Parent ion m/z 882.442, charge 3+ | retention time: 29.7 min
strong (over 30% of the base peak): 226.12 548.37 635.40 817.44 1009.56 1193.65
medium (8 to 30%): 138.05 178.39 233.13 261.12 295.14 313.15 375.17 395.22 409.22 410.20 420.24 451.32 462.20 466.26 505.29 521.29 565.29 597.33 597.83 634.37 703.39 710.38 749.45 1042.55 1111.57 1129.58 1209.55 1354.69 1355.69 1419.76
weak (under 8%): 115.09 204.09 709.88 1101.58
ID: (tmtpro)-DTLS(ph)NPQSPQPSPYNSPK(tmtpro)
Conf.: fairly confident
Lower-ranked matches: (tmtpro)-DTLSNPQS(ph)PQPSPYNSPK(tmtpro), doubtful
Modifications: a TMTpro tag on the N-terminus, phosphorylation on S4 and a TMTpro tag on K18; Calculated monoisotopic mass: 2644.3031 Da; Intensity explained: 76%; Bond coverage: 10 of 17; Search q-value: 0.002; From protein: E3 ubiquitin-protein ligase NEDD4-like (Nedd4l, Q8CFI0); Location: 501-518; Protein's organism: Mus musculus; Measured neutral mass: 2644.304 Da
Identified fragments under the best match: y1 at 451.32 | y2 at 548.37 | y3 at 635.40 | y4 at 749.45 | y6 at 1009.56 | y6++ at 505.29 | y8 at 1193.65 | y8++ at 597.33 | y10++ at 709.88 | b1 at 420.24 | b2 at 521.29 | b3 at 634.37 | b4-H3PO4 at 703.39 | b7-H3PO4 at 1042.55 | b8-H3PO4 at 1129.58 | b8-H2O at 1209.55 | b10-H3PO4 at 1354.69 | internal PQ at 226.12 | internal PY-CO at 233.13 | internal PY at 261.12 | internal PQS-H2O at 295.14 | internal PQS at 313.15 | internal PYN at 375.17 | internal PQSP at 410.20 | internal SPYN at 462.20 | y8++ 13C at 597.83 | y10++ 13C at 710.38 | b10-H3PO4 13C at 1355.69

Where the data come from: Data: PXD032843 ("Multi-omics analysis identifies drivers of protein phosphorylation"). Material from Mus musculus was analysed. The sample: strain: Collaborative Cross strains (mixed in multiplex); material: kidney; treatment: fasted 6 hours; extract: Fe-NTA phosphopeptide enrichment; multiplexed samples: male and female mice of 58 Collaborative Cross strains plus pooled reference. Proteins were digested with trypsin. Fragmentation: HCD.